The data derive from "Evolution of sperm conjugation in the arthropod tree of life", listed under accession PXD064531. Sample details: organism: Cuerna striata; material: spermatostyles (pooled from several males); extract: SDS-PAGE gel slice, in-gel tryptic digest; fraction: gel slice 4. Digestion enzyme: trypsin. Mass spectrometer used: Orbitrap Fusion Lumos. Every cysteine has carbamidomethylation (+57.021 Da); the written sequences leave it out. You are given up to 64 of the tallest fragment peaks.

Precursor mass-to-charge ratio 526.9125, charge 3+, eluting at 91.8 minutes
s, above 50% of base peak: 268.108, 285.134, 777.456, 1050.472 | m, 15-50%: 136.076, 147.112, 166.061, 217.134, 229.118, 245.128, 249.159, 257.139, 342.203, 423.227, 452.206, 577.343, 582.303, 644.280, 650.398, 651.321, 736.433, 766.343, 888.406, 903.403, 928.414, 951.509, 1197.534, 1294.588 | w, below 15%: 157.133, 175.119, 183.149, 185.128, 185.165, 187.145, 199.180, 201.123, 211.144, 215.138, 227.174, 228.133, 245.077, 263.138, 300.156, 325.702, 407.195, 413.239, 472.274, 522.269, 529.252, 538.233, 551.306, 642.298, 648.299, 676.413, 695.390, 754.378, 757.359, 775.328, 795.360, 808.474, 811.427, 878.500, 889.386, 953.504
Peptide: FHPFFHDLMMEK
How sure: 99%
Modifications: none
Elemental formula: C75H103N17O17S2
Calculated monoisotopic mass: 1577.7159 Da
Intensity explained: 40%
Bonds covered: 9 of 11
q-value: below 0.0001
Ions assigned:
y1 147.112
a2 257.139
b2 285.134
y3 407.195
y7++ 452.206
b4 529.252
y4 538.233
PFFHD internal 644.280
y5 651.321
PFFHDL internal 757.359
y6 766.343
b6-H2O 795.360
y7 903.403
b7 928.414
y8 1050.472
y9 1197.534
y10 1294.588